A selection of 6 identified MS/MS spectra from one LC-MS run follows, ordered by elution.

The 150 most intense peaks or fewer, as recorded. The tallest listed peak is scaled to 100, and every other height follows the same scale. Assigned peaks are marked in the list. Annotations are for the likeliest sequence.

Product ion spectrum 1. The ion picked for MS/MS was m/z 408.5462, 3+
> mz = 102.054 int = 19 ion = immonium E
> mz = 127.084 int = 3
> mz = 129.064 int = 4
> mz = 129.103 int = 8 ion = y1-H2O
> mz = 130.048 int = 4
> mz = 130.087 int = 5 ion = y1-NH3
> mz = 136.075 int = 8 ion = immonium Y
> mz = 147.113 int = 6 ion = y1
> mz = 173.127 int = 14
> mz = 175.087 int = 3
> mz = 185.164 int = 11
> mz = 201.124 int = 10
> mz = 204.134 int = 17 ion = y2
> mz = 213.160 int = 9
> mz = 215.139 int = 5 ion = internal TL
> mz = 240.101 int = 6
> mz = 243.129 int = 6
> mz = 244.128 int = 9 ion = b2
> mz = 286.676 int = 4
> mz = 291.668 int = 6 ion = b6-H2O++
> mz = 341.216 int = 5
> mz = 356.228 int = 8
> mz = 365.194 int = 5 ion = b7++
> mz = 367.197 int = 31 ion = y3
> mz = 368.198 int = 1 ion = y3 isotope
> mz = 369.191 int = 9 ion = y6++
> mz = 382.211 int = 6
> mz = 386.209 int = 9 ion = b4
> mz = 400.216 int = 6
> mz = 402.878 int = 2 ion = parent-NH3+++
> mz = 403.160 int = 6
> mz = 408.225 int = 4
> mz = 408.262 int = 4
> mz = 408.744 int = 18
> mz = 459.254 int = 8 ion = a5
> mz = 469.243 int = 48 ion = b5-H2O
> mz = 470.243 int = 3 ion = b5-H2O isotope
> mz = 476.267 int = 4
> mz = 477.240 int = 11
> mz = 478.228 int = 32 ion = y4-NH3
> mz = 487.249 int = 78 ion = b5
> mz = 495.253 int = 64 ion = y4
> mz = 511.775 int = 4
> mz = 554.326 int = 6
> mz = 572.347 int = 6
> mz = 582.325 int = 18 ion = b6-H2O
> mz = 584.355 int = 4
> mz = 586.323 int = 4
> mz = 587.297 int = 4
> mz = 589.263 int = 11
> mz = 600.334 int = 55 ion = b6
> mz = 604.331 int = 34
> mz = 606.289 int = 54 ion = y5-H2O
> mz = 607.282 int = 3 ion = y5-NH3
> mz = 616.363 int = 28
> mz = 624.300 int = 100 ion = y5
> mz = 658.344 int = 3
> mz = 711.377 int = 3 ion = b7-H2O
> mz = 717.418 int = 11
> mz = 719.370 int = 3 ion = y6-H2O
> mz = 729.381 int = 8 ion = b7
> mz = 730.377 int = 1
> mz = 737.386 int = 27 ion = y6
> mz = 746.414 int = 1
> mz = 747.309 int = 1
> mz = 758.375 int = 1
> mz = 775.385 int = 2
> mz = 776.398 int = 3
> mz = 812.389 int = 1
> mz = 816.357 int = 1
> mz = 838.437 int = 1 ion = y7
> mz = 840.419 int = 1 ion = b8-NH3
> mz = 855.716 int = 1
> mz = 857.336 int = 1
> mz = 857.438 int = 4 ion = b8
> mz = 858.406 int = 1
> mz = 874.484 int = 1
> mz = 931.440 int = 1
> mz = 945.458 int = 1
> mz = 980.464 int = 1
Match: DKAATLEQYGK (confidence 99%)
Mods: none; Calculated monoisotopic mass: 1222.6194 Da; Explained intensity: 70%

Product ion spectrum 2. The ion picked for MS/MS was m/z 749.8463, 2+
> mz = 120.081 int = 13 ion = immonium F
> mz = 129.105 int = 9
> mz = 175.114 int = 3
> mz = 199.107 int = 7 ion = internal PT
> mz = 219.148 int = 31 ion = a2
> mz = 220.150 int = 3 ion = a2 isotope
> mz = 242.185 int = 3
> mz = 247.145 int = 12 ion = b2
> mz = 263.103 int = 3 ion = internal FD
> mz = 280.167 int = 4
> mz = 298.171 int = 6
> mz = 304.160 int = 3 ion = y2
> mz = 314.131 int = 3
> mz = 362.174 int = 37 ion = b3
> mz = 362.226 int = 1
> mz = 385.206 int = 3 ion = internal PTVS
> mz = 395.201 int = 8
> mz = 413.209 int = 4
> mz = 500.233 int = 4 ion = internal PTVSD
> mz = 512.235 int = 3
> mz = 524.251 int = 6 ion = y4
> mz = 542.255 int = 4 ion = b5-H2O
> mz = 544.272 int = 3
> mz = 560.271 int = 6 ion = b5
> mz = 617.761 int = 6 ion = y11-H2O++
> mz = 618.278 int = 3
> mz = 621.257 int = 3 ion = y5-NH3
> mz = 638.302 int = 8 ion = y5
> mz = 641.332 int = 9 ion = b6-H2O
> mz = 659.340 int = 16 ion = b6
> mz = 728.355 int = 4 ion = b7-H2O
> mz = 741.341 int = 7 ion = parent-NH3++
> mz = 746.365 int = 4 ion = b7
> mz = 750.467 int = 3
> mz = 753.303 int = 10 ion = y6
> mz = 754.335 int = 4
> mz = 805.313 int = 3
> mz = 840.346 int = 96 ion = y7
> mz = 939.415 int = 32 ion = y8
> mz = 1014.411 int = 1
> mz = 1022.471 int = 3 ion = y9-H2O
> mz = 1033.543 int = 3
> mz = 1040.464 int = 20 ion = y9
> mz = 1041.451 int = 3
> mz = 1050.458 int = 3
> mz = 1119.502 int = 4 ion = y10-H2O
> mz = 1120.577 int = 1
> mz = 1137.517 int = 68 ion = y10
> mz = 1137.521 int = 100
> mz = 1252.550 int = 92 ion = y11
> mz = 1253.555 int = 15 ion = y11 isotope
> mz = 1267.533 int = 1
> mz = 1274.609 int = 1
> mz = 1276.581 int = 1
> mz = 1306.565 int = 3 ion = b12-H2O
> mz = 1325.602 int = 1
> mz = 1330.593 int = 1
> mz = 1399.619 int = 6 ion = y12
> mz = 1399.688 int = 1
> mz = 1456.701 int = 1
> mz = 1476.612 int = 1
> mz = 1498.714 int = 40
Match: VFDPTVSDNGYER (confidence 99%)
Mods: none; Calculated monoisotopic mass: 1497.6736 Da; Explained intensity: 71%

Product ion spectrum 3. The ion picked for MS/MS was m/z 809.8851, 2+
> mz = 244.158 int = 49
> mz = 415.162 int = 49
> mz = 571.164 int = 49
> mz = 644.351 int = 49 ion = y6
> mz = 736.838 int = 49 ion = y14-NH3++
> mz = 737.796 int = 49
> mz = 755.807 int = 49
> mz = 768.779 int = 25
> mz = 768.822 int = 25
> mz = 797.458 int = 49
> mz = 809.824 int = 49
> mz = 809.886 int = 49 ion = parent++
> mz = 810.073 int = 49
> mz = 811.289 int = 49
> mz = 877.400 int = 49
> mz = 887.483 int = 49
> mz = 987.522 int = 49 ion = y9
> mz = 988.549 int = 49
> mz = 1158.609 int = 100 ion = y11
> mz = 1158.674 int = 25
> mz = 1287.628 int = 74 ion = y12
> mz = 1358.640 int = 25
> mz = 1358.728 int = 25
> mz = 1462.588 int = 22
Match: EMAENGTELGTELPK (confidence 90%)
Mods: none; Calculated monoisotopic mass: 1617.7556 Da; Explained intensity: 34%

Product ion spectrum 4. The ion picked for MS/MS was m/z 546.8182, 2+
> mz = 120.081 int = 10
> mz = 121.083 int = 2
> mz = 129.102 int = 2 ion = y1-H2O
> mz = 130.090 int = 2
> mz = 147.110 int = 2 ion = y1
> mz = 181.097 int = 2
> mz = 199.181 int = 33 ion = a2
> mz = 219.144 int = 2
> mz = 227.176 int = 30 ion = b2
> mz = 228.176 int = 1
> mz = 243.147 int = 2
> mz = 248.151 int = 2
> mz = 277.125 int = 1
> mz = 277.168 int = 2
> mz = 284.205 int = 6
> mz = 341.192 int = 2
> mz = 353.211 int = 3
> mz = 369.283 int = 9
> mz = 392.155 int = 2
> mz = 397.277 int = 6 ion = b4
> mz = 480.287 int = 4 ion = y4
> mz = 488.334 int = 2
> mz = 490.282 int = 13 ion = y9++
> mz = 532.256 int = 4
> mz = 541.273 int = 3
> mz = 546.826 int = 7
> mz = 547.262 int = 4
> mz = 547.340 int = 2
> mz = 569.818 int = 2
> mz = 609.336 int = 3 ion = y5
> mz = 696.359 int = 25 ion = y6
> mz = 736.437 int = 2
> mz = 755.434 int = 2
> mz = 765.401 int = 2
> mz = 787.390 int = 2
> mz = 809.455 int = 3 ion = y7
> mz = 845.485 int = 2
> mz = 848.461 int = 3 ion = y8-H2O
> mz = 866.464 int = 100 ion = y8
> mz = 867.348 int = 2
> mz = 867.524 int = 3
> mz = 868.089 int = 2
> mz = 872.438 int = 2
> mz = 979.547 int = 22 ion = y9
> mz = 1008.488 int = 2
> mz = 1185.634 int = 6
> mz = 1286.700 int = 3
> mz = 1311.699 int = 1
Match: ILGISEAYVK (confidence 99%)
Mods: none; Calculated monoisotopic mass: 1091.6227 Da; Explained intensity: 70%

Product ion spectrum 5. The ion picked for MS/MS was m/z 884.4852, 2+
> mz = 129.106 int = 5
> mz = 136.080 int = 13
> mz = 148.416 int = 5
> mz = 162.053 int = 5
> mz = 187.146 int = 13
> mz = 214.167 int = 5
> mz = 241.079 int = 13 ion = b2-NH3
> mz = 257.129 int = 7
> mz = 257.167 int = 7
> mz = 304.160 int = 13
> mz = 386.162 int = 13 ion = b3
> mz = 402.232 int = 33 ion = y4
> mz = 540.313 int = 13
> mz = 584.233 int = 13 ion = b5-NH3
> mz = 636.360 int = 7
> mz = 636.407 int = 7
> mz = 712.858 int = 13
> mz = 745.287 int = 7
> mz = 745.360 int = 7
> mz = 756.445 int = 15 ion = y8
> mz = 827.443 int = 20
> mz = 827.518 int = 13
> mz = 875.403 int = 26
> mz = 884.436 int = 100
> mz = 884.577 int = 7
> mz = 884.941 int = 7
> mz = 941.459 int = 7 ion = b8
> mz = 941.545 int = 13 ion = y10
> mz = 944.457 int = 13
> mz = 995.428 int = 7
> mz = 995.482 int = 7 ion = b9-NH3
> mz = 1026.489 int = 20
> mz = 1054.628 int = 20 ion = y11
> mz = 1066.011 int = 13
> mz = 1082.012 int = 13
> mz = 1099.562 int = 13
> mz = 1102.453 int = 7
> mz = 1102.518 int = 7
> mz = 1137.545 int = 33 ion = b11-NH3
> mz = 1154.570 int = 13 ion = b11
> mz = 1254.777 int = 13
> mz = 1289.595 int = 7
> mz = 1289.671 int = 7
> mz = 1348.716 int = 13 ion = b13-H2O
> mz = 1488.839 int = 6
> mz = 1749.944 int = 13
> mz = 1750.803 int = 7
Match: QEQQSLLNAAAVLPTGK (confidence 90%)
Mods: none; Calculated monoisotopic mass: 1766.9527 Da; Explained intensity: 30%

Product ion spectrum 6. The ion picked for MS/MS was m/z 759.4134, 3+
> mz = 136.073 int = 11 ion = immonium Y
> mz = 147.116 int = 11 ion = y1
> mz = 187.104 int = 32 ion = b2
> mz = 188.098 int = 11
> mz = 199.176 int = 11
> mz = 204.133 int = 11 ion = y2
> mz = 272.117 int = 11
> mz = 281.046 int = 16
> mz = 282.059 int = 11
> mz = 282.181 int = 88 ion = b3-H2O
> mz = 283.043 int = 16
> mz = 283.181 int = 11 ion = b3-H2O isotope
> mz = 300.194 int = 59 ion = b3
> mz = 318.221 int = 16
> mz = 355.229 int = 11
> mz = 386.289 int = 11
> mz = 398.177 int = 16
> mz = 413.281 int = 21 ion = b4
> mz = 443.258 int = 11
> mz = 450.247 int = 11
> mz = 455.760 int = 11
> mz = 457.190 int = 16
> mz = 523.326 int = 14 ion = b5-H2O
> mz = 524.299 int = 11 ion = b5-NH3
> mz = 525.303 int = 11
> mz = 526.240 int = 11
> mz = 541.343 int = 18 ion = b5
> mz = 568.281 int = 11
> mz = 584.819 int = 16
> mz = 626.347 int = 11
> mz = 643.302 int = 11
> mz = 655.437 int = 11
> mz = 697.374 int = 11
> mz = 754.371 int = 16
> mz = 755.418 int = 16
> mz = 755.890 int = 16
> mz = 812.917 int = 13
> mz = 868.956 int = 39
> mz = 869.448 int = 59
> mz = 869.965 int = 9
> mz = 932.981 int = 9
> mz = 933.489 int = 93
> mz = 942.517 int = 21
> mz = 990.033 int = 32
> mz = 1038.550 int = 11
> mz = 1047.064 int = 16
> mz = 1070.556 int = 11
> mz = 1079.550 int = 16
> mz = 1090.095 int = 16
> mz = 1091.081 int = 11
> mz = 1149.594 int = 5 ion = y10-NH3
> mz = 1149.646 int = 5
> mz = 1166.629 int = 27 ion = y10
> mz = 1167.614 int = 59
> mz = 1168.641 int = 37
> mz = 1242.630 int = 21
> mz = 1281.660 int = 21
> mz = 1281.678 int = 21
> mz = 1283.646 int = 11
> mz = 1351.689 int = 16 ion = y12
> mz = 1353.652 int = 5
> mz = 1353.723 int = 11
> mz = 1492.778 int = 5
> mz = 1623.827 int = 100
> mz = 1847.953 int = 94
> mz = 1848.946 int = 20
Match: VSLIQIDGVANPQDAKFYLGK (confidence 90%)
Mods: none; Calculated monoisotopic mass: 2275.2212 Da; Explained intensity: 24%

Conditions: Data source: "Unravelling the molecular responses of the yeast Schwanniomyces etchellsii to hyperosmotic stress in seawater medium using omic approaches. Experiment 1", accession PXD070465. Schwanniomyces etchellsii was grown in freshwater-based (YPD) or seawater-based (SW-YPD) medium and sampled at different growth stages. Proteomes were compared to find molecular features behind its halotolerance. Conditions of this sample: organism: Schwanniomyces etchellsii; strain: CECT 11406; material: yeast cells. Proteolytic enzyme: trypsin. Mass spectrometer used: TripleTOF 6600+.